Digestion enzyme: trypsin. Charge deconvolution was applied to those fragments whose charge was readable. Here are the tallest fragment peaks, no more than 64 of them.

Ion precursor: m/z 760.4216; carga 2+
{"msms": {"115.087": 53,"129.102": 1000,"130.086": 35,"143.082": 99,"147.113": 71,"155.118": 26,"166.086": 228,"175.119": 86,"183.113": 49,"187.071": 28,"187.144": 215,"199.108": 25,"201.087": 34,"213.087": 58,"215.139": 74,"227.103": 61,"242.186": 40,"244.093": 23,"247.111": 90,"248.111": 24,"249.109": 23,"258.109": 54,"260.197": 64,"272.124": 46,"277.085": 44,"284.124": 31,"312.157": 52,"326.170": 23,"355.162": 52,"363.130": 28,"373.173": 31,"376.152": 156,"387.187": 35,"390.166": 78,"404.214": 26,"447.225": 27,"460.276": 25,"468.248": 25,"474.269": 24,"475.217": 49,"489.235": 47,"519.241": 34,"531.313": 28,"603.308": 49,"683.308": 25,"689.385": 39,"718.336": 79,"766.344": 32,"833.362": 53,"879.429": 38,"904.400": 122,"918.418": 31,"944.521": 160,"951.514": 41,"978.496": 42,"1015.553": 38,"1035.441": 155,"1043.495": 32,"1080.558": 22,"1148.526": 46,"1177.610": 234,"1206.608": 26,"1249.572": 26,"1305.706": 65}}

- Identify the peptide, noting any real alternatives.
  {"TLKPEYVSAAAELK": 0.99}

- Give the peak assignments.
  129.102 → y1-H2O
1177.610 → y11
187.144 → a2
215.139 → b2
147.113 → y1
1305.706 → y12
260.197 → y2
951.514 → y9
242.186 → y2-H2O
689.385 → y7
130.086 → y1-NH3
531.313 → y5
460.276 → y4
1080.558 → y10

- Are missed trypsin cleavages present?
  There are none.

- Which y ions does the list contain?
  y1, y2, y4, y5, y7, y9, y10, y11 and y12.

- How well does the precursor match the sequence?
  m/z (calc) = 760.4220; error = -0.5 ppm.